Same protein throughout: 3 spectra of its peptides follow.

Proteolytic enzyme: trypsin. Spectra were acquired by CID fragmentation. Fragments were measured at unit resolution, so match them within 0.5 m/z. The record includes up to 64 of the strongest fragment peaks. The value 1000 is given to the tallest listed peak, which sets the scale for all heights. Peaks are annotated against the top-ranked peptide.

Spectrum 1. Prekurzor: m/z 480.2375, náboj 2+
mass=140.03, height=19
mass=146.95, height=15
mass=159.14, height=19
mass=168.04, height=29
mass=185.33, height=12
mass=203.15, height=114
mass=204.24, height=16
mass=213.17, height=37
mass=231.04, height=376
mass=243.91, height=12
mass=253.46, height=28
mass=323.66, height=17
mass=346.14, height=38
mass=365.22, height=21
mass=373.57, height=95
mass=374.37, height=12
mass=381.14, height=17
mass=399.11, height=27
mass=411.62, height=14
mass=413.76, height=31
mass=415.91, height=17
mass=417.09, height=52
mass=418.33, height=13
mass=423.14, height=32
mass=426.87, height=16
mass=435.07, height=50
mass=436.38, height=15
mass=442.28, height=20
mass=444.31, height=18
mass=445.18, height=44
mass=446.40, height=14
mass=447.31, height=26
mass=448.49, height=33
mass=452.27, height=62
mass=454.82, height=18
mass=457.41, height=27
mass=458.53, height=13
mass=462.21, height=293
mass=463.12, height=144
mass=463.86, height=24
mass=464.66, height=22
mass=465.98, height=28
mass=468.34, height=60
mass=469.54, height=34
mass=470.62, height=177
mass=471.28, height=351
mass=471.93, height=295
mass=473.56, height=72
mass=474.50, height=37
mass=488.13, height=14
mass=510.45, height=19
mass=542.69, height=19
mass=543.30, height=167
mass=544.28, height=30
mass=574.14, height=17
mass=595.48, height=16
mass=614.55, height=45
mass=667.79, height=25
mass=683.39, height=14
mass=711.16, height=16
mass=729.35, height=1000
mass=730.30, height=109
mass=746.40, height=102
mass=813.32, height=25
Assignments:
ion	m/z
y5	543.30
y7	729.35
y7++	365.22
b2	231.04
b3	346.14
b4	417.09
b8	813.32
b2-H2O	213.17
b4-H2O	399.11
a2	203.15
prec-H2O++	471.28
y5 isotope	544.28
y7 isotope	730.30
Top candidate: TEDAAPVEK
Match probability: 0.99
Next best: none

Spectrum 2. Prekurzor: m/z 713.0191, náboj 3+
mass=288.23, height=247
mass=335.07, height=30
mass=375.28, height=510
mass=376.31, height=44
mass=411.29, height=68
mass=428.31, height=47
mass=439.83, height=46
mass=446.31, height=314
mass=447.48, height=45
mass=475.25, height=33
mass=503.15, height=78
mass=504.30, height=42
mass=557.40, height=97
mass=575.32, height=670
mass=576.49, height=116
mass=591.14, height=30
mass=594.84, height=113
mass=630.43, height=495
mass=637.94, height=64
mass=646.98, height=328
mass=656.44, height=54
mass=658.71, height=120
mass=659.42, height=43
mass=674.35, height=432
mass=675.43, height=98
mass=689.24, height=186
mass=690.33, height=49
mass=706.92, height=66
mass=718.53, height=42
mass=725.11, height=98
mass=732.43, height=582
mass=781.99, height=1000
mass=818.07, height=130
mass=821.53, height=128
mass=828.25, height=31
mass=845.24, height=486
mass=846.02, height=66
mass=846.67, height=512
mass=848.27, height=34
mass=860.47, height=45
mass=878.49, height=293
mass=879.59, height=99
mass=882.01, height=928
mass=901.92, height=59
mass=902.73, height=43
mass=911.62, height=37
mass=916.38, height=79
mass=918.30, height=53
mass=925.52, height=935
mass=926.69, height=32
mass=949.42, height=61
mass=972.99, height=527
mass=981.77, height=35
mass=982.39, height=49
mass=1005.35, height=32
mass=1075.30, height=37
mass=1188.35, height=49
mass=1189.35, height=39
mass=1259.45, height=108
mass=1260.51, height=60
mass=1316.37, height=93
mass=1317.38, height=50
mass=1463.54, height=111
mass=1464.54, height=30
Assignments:
ion	m/z
y2	288.23
y3	375.28
y4	446.31
y5	575.32
y6	674.35
y7	821.53
y7++	411.29
y8	878.49
y8++	439.83
y9	949.42
y12++	646.98
y14++	725.11
y15++	818.07
y17++	901.92
b3	335.07
b5	503.15
b6	689.24
b11++	594.84
b12	1259.45
b12++	630.43
b13++	658.71
b14	1463.54
b14++	732.43
b15++	781.99
b16++	846.67
b17++	882.01
b18++	925.52
y4-H2O	428.31
y5-H2O	557.40
y6-H2O	656.44
y8-H2O	860.47
y12-H2O++	637.94
b18-H2O++	916.38
b19-H2O++	972.99
y3 isotope	376.31
y4 isotope	447.48
y5 isotope	576.49
y6 isotope	675.43
b6 isotope	690.33
y8 isotope	879.59
b12 isotope	1260.51
b14 isotope	1464.54
Top candidate: YGNPAWGVDDLAGFVEASLR
Match probability: 0.99
Next best: none

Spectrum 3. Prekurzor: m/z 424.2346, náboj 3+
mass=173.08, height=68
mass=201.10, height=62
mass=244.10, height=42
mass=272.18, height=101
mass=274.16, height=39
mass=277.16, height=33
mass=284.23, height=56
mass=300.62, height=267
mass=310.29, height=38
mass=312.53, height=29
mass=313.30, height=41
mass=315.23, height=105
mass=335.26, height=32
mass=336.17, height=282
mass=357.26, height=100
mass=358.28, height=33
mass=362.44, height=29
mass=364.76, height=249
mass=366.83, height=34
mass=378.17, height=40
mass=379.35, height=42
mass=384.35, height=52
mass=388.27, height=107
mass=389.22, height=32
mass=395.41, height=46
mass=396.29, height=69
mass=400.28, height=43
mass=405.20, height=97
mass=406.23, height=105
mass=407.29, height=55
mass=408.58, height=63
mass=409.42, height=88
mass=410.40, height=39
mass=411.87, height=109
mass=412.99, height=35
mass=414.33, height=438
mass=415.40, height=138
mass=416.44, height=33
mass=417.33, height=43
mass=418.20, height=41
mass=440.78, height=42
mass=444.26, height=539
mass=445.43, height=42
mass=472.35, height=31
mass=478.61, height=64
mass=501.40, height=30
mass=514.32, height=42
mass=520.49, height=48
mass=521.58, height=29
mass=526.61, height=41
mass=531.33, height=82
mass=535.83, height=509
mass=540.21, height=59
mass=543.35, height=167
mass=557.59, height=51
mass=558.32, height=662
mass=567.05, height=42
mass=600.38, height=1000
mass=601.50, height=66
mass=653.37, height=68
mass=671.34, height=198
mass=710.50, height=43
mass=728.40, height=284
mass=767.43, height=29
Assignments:
ion	m/z
y2	244.10
y3	315.23
y4	444.26
y5	543.35
y5++	272.18
y6	600.38
y6++	300.62
y7++	357.26
y10++	535.83
b2	201.10
b5	558.32
b6	671.34
b6++	336.17
b7	728.40
b7++	364.76
b8++	414.33
b10++	514.32
b6-H2O	653.37
b8-H2O++	405.20
y4 isotope	445.43
y6 isotope	601.50
Top candidate: TVLDELGVEAPK
Match probability: 0.99
Next best: none

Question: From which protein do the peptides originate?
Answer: Multiple sugar transport system substrate-binding protein (SAMN02745229_01938, A0A1M5Z3V3, Butyrivibrio fibrisolvens).

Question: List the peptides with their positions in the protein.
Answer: TEDAAPVEK (56-64), TVLDELGVEAPK (192-203), YGNPAWGVDDLAGFVEASLR (219-238).

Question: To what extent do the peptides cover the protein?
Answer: 9% of the protein: 41 of 445 residues.